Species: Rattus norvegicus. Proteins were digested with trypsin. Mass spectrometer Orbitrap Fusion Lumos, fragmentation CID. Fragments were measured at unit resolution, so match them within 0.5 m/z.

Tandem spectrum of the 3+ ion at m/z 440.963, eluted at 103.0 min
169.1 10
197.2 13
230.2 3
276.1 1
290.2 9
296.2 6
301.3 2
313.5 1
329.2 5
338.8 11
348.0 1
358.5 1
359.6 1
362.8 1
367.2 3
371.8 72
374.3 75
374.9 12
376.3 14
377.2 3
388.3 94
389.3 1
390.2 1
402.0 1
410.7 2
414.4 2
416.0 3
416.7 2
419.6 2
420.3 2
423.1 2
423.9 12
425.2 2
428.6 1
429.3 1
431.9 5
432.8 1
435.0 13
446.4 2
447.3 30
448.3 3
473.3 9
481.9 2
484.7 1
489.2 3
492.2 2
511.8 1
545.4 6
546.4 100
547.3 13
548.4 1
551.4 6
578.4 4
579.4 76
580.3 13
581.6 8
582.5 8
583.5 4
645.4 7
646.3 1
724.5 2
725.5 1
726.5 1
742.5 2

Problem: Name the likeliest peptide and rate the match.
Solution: [TMT6plex]-VLHPVVAK[TMT6plex]
Confidence in the match: high

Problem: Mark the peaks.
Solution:
376.3 → y1
447.3 → y2
546.4 → y3
645.4 → y4
742.5 → y5
371.8 → y5 2+
329.2 → b1
579.4 → b3
290.2 → b3 2+
338.8 → b4 2+
388.3 → b5 2+
473.3 → b7 2+
551.4 → a3
435.0 → p-H2O 3+
377.2 → y1 13C
448.3 → y2 13C
547.3 → y3 13C
580.3 → b3 13C
646.3 → y4 13C

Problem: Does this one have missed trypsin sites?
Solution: Zero.